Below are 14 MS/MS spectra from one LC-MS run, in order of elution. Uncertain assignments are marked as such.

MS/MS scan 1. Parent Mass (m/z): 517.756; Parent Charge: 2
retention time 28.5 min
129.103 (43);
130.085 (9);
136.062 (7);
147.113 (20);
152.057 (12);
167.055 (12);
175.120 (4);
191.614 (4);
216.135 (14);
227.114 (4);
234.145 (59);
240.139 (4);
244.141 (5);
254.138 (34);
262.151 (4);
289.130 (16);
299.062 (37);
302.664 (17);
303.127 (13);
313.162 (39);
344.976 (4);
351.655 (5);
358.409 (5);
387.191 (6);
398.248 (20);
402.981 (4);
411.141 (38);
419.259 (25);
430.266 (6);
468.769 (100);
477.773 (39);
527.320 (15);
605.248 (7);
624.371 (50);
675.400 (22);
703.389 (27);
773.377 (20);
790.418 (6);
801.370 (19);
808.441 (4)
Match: SRS(ph)PPPVSK
Match confidence: 99%
Modifications: phosphorylation on S3
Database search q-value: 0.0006
Ions assigned: [(129.10, "y1-H2O"), (130.09, "y1-NH3"), (147.11, "y1"), (216.14, "y2-H2O"), (227.11, "b2-NH3"), (234.15, "y2"), (244.14, "b2"), (254.14, "b5-H3PO4^2+"), (302.66, "b6-H3PO4^2+"), (303.13, "b5^2+"), (313.16, "b3-H3PO4"), (351.66, "b6^2+"), (411.14, "b3"), (430.27, "y4"), (468.77, "prec-H3PO4^2+"), (527.32, "y5"), (605.25, "b5"), (624.37, "y6"), (703.39, "b7-H3PO4"), (773.38, "a7"), (790.42, "b8-H3PO4"), (801.37, "b7")]

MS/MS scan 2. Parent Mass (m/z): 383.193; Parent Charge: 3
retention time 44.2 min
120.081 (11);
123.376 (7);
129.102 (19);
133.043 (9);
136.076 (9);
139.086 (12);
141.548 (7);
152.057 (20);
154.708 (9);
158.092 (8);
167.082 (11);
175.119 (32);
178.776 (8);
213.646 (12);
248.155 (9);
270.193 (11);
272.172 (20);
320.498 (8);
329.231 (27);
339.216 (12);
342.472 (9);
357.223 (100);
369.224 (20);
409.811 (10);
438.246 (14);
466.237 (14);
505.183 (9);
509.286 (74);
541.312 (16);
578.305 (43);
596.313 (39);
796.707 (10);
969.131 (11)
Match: RLSPSAS(ph)PPR
Match confidence: 99%
Modifications: phosphorylation on S7
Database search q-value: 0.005
Ions assigned: [(158.09, "y1-NH3"), (175.12, "y1"), (270.19, "b2"), (272.17, "y2"), (329.23, "a3"), (339.22, "b3-H2O"), (357.22, "b3"), (369.22, "y3"), (438.25, "y4-H3PO4"), (509.29, "y5-H3PO4"), (541.31, "b5"), (596.31, "y6-H3PO4")]

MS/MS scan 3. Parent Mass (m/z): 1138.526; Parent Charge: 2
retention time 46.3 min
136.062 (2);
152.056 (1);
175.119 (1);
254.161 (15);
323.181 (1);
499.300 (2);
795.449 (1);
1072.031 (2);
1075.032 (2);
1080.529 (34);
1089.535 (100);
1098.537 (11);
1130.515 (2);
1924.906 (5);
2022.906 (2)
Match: RPS(ph)QEQSASASSGQPQAPLNR
Match confidence: 40%
Competing matches: RPSQEQSASASS(ph)GQPQAPLNR, 15%; RPSQEQSAS(ph)ASSGQPQAPLNR, 10%; RPSQEQSASAS(ph)SGQPQAPLNR, 10%
The site of the modification is ambiguous.
Ions assigned (first sequence): [(175.12, "y1"), (254.16, "b2"), (323.18, "b3-H3PO4"), (499.30, "y4"), (795.45, "y7"), (1089.54, "prec-H3PO4^2+"), (1924.91, "y19-H3PO4"), (2022.91, "y19")]

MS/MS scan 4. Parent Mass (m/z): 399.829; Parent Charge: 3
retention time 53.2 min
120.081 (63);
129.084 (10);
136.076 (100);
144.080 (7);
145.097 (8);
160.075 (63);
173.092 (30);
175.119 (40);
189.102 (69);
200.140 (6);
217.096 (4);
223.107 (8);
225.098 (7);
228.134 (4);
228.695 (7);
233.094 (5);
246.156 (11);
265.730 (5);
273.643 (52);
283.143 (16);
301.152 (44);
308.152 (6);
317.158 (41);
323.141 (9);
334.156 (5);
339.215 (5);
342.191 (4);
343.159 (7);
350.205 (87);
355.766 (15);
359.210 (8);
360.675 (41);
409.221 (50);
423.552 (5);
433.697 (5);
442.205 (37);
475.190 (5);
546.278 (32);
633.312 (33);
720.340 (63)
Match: S(ph)FYSSHYAR
Match confidence: 99%
Modifications: phosphorylation on S1
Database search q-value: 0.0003
Ions assigned: [(120.08, "Imm-F"), (136.08, "Imm-Y"), (175.12, "y1"), (217.10, "b2-H3PO4"), (225.10, "SH internal"), (246.16, "y2"), (273.64, "y4^2+"), (308.15, "y5-H2O^2+"), (317.16, "y5^2+"), (360.68, "y6^2+"), (409.22, "y3"), (433.70, "y7-NH3^2+"), (442.21, "y7^2+"), (475.19, "YSSH internal"), (546.28, "y4"), (633.31, "y5"), (720.34, "y6")]

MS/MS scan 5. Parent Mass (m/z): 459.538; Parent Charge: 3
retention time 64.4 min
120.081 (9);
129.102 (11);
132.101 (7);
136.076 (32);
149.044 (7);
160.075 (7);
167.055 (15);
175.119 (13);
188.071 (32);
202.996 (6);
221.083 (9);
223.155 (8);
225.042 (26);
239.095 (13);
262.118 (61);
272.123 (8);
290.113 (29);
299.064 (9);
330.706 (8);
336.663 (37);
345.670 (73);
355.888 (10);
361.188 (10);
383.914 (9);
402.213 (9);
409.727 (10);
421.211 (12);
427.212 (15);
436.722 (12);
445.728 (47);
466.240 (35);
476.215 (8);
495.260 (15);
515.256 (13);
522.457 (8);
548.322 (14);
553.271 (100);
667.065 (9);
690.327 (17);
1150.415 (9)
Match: GS(ph)YVSIHSSGFR
Match confidence: 98%
Modifications: phosphorylation on S2
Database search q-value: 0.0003
Ions assigned: [(120.08, "Imm-F"), (136.08, "Imm-Y"), (175.12, "y1"), (290.11, "b3-H3PO4"), (336.66, "y6-H2O^2+"), (345.67, "y6^2+"), (402.21, "y7^2+"), (436.72, "y8-H2O^2+"), (445.73, "y8^2+"), (466.24, "y4"), (476.22, "b5-H3PO4"), (495.26, "y9^2+"), (553.27, "y5"), (690.33, "y6")]

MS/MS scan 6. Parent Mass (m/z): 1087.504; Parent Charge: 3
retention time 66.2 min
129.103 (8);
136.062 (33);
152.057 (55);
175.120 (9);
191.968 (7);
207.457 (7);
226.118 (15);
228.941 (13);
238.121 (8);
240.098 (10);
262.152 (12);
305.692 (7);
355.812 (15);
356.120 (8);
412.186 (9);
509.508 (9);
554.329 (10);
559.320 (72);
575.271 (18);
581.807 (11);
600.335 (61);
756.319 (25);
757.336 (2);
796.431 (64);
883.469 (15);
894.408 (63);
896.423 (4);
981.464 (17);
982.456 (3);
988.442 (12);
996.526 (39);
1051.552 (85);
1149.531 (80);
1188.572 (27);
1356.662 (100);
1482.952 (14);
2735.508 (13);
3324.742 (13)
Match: KASVVDPSTESSPAPQEGSEQPASPAS(ph)PLSSR
Match confidence: 90%
Modifications: phosphorylation on S27
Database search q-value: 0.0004
Ions assigned: [(175.12, "y1"), (226.12, "PQ internal"), (262.15, "y2"), (559.32, "y5"), (575.27, "y11^2+"), (600.34, "b6"), (796.43, "y8-H3PO4"), (883.47, "y9-H3PO4"), (894.41, "y8"), (988.44, "y19^2+"), (1051.55, "y11-H3PO4"), (1149.53, "y11"), (1188.57, "b12"), (1356.66, "b14")]

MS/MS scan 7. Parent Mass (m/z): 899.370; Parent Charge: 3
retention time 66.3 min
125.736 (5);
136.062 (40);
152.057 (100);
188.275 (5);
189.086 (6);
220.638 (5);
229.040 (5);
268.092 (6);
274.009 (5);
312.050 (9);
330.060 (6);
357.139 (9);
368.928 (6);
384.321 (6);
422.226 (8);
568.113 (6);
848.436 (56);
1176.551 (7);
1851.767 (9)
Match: DTSATSQS(ph)VNGS(ph)PQAEQPSLESTSK
Match confidence: 10%
Competing matches: DTS(ph)ATSQSVNGS(ph)PQAEQPSLESTSK, 10%; DTSATS(ph)QSVNGS(ph)PQAEQPSLESTSK, 10%; DT(ph)SATSQSVNGS(ph)PQAEQPSLESTSK, 5%
The site of the modification is ambiguous.
Ions assigned (first sequence): [(189.09, "a2"), (357.14, "b4-H2O"), (422.23, "y4"), (848.44, "y8"), (1176.55, "y11")]

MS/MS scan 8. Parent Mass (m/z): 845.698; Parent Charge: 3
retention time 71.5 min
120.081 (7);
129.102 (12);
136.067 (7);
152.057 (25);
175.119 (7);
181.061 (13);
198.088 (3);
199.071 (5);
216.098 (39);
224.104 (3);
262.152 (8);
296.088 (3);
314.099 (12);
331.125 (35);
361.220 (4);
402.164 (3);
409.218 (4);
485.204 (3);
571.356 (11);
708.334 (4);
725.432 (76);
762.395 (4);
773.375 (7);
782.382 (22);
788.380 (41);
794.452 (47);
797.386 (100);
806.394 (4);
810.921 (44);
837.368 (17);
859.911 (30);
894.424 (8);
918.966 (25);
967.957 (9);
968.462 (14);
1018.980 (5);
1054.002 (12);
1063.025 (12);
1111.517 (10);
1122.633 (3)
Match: SQDATFS(ph)PGSEQAEKS(ph)PGPIVSR
Match confidence: 99%
Modifications: phosphorylation on S7 and phosphorylation on S16
Ions assigned: [(120.08, "Imm-F"), (175.12, "y1"), (198.09, "b2-H2O"), (199.07, "b2-NH3"), (216.10, "b2"), (262.15, "y2"), (314.10, "b3-NH3"), (331.13, "b3"), (361.22, "y3"), (402.16, "b4"), (485.20, "b5-H2O"), (571.36, "y5"), (725.43, "y7"), (762.40, "y15-H3PO4^2+"), (794.45, "y8-H3PO4"), (810.92, "y16-H3PO4^2+"), (859.91, "y16^2+"), (894.42, "y17-H3PO4^2+"), (967.96, "y18-H3PO4^2+"), (968.46, "y18-H3PO4^2+ isotope"), (1054.00, "y20-H3PO4^2+"), (1111.52, "y21-H3PO4^2+"), (1122.63, "y11-H3PO4")]

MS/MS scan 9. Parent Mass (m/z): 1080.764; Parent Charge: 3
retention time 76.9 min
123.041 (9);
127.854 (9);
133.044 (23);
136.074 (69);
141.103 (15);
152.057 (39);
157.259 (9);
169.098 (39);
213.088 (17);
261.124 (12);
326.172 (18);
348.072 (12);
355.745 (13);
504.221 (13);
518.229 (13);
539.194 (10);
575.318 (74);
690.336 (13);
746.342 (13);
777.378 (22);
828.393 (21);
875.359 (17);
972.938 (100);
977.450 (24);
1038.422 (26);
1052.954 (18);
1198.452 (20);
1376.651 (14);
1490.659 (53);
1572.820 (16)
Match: APYQENDGYC(cam)PDLELS(ph)DSEAESDGNKEK
Match confidence: 60%
Competing matches: APYQENDGYC(cam)PDLELSDS(ph)EAESDGNKEK, 30%
The site of the modification is ambiguous.
Ions assigned (first sequence): [(133.04, "Imm-C(cam)"), (136.07, "Imm-Y"), (141.10, "a2"), (169.10, "b2"), (213.09, "PD internal"), (261.12, "PY internal"), (326.17, "PDL internal"), (518.23, "PYQE internal"), (575.32, "y5"), (777.38, "y7"), (875.36, "b8"), (972.94, "y18-H3PO4^2+"), (977.45, "y9"), (1038.42, "b9"), (1052.95, "y19-H3PO4^2+"), (1198.45, "b10"), (1490.66, "y14-H3PO4")]

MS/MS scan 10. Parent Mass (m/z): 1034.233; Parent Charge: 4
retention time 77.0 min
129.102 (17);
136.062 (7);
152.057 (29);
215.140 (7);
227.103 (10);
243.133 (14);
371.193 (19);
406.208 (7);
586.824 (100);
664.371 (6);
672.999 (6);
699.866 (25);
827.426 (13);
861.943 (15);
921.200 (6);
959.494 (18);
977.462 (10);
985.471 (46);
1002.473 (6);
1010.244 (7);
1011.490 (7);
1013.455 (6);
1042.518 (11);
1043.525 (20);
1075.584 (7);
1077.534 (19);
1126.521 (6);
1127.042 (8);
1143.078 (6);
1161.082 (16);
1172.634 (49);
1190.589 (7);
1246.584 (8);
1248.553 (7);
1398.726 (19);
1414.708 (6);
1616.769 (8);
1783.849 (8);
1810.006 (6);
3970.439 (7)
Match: LEQPEEDKYSKPTAPAPS(ph)APPS(ph)PSAPEPPKADLFEQK
Match confidence: 75%
Competing matches: LEQPEEDKYS(ph)KPTAPAPSAPPS(ph)PSAPEPPKADLFEQK, 5%
The site of the modification is ambiguous.
Ions assigned (first sequence): [(129.10, "y1-H2O"), (215.14, "a2"), (227.10, "PE internal"), (243.13, "b2"), (371.19, "b3"), (586.82, "y10^2+"), (664.37, "y5"), (699.87, "y12^2+"), (827.43, "y15^2+"), (861.94, "y16-H3PO4^2+"), (1011.49, "b19-H3PO4^2+"), (1075.58, "y9"), (1126.52, "y21-H3PO4^2+"), (1172.63, "y10"), (1398.73, "y12"), (1616.77, "b14")]

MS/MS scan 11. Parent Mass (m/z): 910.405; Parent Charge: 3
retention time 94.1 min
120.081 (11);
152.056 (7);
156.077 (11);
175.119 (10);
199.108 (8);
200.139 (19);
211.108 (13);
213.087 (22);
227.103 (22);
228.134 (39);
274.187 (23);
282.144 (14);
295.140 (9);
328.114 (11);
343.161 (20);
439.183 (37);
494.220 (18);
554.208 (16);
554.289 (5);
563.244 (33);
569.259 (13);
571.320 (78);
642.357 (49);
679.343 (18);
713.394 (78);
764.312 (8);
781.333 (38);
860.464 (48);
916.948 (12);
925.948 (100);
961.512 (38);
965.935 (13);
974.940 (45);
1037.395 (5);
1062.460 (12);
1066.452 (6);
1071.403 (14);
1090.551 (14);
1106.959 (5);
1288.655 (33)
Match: NLDPDPEPPSPDS(ph)PTETFAAPAEVR
Match confidence: 90%
Competing matches: NLDPDPEPPS(ph)PDSPTETFAAPAEVR, 10%
The site of the modification is ambiguous.
Modifications: phosphorylation on S13
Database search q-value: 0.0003
Ions assigned (first sequence): [(120.08, "Imm-F"), (175.12, "y1"), (199.11, "PT internal"), (200.14, "a2"), (211.11, "b2-NH3"), (213.09, "DP internal"), (227.10, "PE internal"), (228.13, "b2"), (274.19, "y2"), (282.14, "PPS internal"), (328.11, "DPD internal"), (343.16, "b3"), (439.18, "PDPE internal"), (554.29, "y5-NH3"), (571.32, "y5"), (642.36, "y6"), (679.34, "y13-H3PO4^2+"), (713.39, "y7"), (764.31, "b7-NH3"), (781.33, "b7"), (860.46, "y8"), (925.95, "y18-H3PO4^2+"), (961.51, "y9"), (965.94, "y18-H2O^2+"), (974.94, "y18^2+"), (1090.55, "y10"), (1288.66, "y12")]

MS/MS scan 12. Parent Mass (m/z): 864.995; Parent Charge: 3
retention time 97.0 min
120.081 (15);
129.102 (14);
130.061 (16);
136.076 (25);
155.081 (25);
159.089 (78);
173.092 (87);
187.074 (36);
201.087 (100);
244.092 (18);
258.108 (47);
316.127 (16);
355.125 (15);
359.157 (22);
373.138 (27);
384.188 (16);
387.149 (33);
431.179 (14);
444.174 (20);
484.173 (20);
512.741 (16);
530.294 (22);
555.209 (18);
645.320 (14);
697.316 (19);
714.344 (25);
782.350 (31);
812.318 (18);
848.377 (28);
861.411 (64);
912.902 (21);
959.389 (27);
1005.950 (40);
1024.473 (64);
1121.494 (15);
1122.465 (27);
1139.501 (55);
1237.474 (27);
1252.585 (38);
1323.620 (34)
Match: AEGEWEDQEALDYFS(ph)DKES(ph)GK
Match confidence: 85%
Modifications: phosphorylation on S15 and phosphorylation on S19
Ions assigned: [(120.08, "Imm-F"), (129.10, "y1-H2O"), (136.08, "Imm-Y"), (159.09, "Imm-W"), (173.09, "a2"), (201.09, "b2"), (244.09, "DQ internal"), (258.11, "b3"), (316.13, "EW internal"), (355.13, "EDQ-H2O internal"), (359.16, "a4"), (373.14, "EDQ internal"), (387.15, "b4"), (444.17, "DQEA internal"), (530.29, "y5-H3PO4"), (555.21, "b5-H2O"), (645.32, "y6-H3PO4"), (812.32, "y7-H3PO4"), (959.39, "y8-H3PO4"), (1122.47, "y9-H3PO4"), (1237.47, "y10-H3PO4")]

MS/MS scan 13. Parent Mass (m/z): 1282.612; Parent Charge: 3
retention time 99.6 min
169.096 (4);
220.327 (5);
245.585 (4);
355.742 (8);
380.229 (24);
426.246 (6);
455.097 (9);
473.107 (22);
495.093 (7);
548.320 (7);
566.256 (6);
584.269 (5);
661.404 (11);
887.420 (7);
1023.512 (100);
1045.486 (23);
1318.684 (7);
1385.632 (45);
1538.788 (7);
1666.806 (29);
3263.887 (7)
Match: EGGTASVATGPDS(ph)PSPVPLPPGKPALPGADGTPFGC(cam)PPGR
Match confidence: 35%
Competing matches: EGGTAS(ph)VATGPDSPSPVPLPPGKPALPGADGTPFGC(cam)PPGR, 10%; EGGTASVATGPDSPS(ph)PVPLPPGKPALPGADGTPFGC(cam)PPGR, 5%; EGGTASVAT(ph)GPDSPSPVPLPPGKPALPGADGTPFGC(cam)PPGR, 5%
The site of the modification is ambiguous.
Ions assigned (first sequence): [(169.10, "PA internal"), (380.23, "PPGK internal"), (426.25, "y4"), (548.32, "PPGKPA internal"), (584.27, "b7-H2O"), (887.42, "y8"), (1023.51, "y21^2+"), (1045.49, "y10"), (1318.68, "y27^2+"), (1385.63, "y14"), (1666.81, "y17")]

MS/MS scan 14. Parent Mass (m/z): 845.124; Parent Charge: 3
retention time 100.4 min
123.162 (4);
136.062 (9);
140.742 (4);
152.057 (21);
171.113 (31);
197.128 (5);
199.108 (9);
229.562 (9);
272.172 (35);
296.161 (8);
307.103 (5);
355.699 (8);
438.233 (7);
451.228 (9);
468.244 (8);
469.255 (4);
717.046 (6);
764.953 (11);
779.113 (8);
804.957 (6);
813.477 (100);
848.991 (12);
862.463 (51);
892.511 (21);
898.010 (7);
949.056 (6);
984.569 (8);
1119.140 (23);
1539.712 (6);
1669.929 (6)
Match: TPPTAALSAPPPLISTLGGRPVS(ph)PR
Match confidence: 75%
Competing matches: TPPTAALSAPPPLIS(ph)TLGGRPVSPR, 10%; TPPTAALSAPPPLIST(ph)LGGRPVSPR, 5%
The site of the modification is ambiguous.
Ions assigned (first sequence): [(171.11, "a2"), (197.13, "PV internal"), (199.11, "b2"), (272.17, "y2"), (296.16, "b3"), (438.23, "PPTAA internal"), (468.24, "b5"), (764.95, "y15-H3PO4^2+"), (813.48, "y16-H3PO4^2+"), (848.99, "y17-H3PO4^2+"), (862.46, "y16^2+"), (892.51, "y18-H3PO4^2+"), (949.06, "y19-H3PO4^2+"), (984.57, "y20-H3PO4^2+"), (1119.14, "y23-H3PO4^2+")]

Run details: Source species: Homo sapiens. The study asks how bone marrow adipocytes change the signalling of acute lymphoblastic leukaemia cells. Nalm-6 cells were co-cultured with 3T3-L1 adipocytes or pre-adipocytes for 24 or 72 h, then profiled by label-free phosphoproteomics. There were two biological replicates per condition, each injected twice. Recorded for this sample: strain: Nalm-6; material: leukaemia cells isolated from co-culture; health: acute lymphoblastic leukaemia; medium: RPMI 1640 with 10% FBS; extract: phosphopeptides (TiO2 enrichment). Proteolytic enzyme: trypsin. Acquired on Q Exactive.